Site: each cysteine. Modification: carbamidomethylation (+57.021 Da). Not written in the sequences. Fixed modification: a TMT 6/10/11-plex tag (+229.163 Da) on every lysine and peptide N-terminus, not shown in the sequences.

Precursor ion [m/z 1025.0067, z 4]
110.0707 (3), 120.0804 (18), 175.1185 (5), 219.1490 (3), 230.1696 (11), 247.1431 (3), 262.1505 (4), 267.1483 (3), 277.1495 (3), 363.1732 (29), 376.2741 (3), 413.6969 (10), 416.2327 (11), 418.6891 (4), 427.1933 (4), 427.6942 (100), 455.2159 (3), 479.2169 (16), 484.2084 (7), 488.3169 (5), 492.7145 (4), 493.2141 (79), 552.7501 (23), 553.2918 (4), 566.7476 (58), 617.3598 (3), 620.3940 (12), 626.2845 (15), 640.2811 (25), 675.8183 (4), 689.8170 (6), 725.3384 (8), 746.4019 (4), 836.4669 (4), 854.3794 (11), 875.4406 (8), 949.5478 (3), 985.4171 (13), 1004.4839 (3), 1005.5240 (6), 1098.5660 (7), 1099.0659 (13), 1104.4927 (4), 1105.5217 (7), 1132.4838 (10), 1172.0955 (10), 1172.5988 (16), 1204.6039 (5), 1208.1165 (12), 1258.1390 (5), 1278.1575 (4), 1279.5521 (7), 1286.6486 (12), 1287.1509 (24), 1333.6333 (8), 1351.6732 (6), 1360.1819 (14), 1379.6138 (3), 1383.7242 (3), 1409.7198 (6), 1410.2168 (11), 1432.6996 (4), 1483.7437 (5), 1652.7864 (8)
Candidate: ADHGDEMFFVFGTAFWKGYVEVTEEEELLSR - very high
Bonds covered: 25 of 30; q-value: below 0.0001
Identified fragments:
ion	m/z
y1	175.1185
y2	262.1505
y4	488.3169
y5	617.3598
y6	746.4019
y7	875.4406
y8	1004.4839
y9	1105.5217
y10	1204.6039
y11	1333.6333
y12	1432.6996
y14	1652.7864
y15²⁺	1005.5240
y16²⁺	1098.5660
y17²⁺	1172.0955
y19²⁺	1258.1390
y20²⁺	1286.6486
y21²⁺	1360.1819
y22²⁺	1409.7198
b2	416.2327
b3	553.2918
b3²⁺	277.1495
b5	725.3384
b5²⁺	363.1732
b6	854.3794
b6²⁺	427.6942
b7	985.4171
b7²⁺	493.2141
b8	1132.4838
b8²⁺	566.7476
b9	1279.5521
b9²⁺	640.2811
b10²⁺	689.8170
y20-NH3²⁺	1278.1575
y21-NH3²⁺	1351.6732
b6-H2O²⁺	418.6891
b7-H2O²⁺	484.2084
a8	1104.4927
internal-FV-CO	219.1490
internal-FV	247.1431
immonium H	110.0707
immonium F	120.0804
tag ion	230.1696
y16²⁺ 13C	1099.0659
y17²⁺ 13C	1172.5988
y20²⁺ 13C	1287.1509
y22²⁺ 13C	1410.2168

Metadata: Species of origin: Felis catus. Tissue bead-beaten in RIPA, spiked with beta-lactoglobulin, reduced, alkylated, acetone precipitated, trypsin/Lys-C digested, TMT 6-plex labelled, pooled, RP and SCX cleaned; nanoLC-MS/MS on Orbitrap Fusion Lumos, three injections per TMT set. Recorded for this sample: material: kidney cortex. The peptides result from digestion with trypsin. Mass spectrometer used: Orbitrap Fusion Lumos.